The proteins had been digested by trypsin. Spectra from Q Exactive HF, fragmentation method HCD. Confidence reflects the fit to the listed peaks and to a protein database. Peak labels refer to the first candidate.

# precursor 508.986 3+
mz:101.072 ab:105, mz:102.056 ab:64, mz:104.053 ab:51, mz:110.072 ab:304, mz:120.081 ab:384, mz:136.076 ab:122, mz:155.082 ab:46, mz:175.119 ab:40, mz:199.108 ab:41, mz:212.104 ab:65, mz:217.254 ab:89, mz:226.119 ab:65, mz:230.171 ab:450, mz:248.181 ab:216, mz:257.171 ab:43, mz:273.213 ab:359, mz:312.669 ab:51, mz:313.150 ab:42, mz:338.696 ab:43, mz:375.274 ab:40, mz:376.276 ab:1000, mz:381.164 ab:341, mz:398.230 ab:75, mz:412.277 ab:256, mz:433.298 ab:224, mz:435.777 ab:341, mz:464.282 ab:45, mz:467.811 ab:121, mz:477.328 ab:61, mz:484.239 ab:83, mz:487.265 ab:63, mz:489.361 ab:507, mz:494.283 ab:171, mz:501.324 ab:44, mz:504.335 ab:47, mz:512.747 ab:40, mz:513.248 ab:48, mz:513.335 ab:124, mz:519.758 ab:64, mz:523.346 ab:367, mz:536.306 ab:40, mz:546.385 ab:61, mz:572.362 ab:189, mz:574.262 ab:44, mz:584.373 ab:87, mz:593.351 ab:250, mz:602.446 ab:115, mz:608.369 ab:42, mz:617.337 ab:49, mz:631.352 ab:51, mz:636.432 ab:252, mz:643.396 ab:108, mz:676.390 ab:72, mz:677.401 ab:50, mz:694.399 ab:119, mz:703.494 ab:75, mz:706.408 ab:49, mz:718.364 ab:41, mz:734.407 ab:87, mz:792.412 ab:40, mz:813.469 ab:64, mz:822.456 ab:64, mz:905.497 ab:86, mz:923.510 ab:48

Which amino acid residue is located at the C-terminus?
It is lysine (K).

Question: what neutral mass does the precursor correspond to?
Evaluating 3 × (m/z − 1.00728) gives 1523.936 Da.

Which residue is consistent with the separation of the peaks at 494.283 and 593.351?
With a residue mass of 99.068, valine (V) matches the gap of 99.068.

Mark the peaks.
101.072  immonium Q
136.076  immonium Y
230.171  cleaved tag
376.276  y1
489.361  y2
494.283  b2
593.351  b3
602.446  y3
676.390  b4-H2O
694.399  b4
703.494  y4
822.456  b5
905.497  b6-H2O
923.510  b6

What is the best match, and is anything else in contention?
(+229.16)-TYVTQTLLK(+229.16) [near certain, 99%]

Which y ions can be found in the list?
y1, y2, y3 and y4.

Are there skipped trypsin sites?
There are none.

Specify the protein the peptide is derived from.
Origin recognition complex subunit 5 (Orc5, A0A0G2K6D6), residues 44 to 52.